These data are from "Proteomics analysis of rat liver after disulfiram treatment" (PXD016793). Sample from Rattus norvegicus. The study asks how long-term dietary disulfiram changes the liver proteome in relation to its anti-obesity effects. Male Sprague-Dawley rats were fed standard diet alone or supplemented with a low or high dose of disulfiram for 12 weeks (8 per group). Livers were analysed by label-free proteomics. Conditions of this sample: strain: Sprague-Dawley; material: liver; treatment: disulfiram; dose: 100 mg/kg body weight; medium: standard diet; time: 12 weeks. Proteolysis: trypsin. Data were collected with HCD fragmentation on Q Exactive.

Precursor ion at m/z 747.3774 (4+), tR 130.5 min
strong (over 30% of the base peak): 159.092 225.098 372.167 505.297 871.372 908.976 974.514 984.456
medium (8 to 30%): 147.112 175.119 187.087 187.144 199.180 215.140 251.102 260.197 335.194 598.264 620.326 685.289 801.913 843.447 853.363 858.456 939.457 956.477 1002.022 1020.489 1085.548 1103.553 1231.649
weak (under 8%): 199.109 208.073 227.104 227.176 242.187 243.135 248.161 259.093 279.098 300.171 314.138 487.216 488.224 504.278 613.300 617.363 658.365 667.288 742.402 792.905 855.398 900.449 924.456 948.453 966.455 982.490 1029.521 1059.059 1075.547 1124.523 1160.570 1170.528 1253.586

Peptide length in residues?
The peptide has 25 residues.

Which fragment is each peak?
m/z 147.112: y1
m/z 248.161: y2
m/z 335.194: y3
m/z 505.297: y5
m/z 620.326: y6
m/z 974.514: y9
m/z 1103.553: y10
m/z 1231.649: y11
m/z 801.913: y14^2+
m/z 858.456: y15^2+
m/z 908.976: y16^2+
m/z 1002.022: y17^2+
m/z 225.098: b2
m/z 372.167: b3
m/z 598.264: b5
m/z 685.289: b6
m/z 871.372: b7
m/z 984.456: b8
m/z 1170.528: b9
m/z 159.092: y3-H2O^2+
m/z 1085.548: y10-H2O
m/z 792.905: y14-H2O^2+
m/z 667.288: b6-H2O
m/z 853.363: b7-H2O
m/z 966.455: b8-H2O
m/z 1253.586: b10-H2O
m/z 187.144: int TI-CO
m/z 199.109: int PE-CO
m/z 215.140: int TI
m/z 227.104: int PE
m/z 242.187: int LK
m/z 243.135: int IE
m/z 259.093: int EE
m/z 300.171: int WL
m/z 613.300: int PESWL

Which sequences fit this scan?
#1 SHFPESWLWTIEELKEPEKN[Deamidated]GISTK - almost certain

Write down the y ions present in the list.
y1, y2, y3, y5, y6, y9, y10, y11, y14, y15, y16 and y17.

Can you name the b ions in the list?
b2, b3, b5, b6, b7, b8 and b9.